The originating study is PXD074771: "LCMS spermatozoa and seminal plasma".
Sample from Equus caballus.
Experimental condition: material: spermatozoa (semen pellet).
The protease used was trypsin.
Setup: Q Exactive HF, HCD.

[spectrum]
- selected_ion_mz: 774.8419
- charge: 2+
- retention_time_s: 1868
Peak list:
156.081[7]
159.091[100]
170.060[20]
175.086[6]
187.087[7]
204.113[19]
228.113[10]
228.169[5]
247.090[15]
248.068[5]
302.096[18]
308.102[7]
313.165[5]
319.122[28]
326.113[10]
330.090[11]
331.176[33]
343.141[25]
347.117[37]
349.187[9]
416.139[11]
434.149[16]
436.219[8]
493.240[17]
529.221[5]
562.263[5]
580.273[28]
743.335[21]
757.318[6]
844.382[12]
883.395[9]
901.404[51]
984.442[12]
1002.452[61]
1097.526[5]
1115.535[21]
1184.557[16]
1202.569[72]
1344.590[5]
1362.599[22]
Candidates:
* WC[Carbamidomethyl]SLTGTYSGSW[Oxidation]K (medium, 75%)
* anything else (very low, 25%)
Peak assignments:
- Imm-W, 159.091
- internal C[Carbamidomethyl]S, 248.068
- a2, 319.122
- y2-18, 331.176
- b2, 347.117
- y2, 349.187
- b3-18, 416.139
- b3, 434.149
- y3, 436.219
- y4, 493.240
- b4-18, 529.221
- y5-18, 562.263
- y5, 580.273
- y6, 743.335
- y7, 844.382
- y8-18, 883.395
- y8, 901.404
- y9-18, 984.442
- y9, 1002.452
- y10-18, 1097.526
- y10, 1115.535
- y11-18, 1184.557
- y11, 1202.569
- y12-18, 1344.590
- y12, 1362.599